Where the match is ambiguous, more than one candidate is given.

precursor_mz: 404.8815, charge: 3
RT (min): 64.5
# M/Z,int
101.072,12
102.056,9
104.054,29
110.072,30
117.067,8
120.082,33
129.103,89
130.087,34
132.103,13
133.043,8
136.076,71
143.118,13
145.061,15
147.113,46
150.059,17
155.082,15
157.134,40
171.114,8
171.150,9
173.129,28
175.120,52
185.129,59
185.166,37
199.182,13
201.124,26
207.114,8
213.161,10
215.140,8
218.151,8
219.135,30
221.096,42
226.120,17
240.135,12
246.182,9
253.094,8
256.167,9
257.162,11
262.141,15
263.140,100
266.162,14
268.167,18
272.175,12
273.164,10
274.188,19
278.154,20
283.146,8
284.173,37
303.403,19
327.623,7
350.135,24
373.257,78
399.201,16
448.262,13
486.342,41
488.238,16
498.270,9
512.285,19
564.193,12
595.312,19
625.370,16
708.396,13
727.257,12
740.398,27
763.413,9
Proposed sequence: LSGSQDLLDHK 99%
Monoisotopic mass: 1211.6146 Da; Precursor error: +6.6 ppm; Explained intensity: 27%; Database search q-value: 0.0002; From protein: Mitochondrial proton/calcium exchanger protein (Letm1, P91927); Taxon: Drosophila melanogaster; Observed mass: 1211.623 Da
Fragment assignments:
- 101.072: imm Q
- 110.072: imm H
- 129.103: y(1)-H2O
- 130.087: y(1)-NH3
- 147.113: y(1)
- 173.129: a(2)
- 201.124: b(2)
- 240.135: b(3)-H2O
- 266.162: y(2)-H2O
- 284.173: y(2)
- 399.201: y(3)
- 512.285: y(4)
- 625.370: y(5)
- 740.398: y(6)

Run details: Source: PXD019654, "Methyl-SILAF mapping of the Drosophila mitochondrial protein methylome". Sample origin: Drosophila melanogaster. Digestion protease: trypsin. Which fragmentation method? HCD.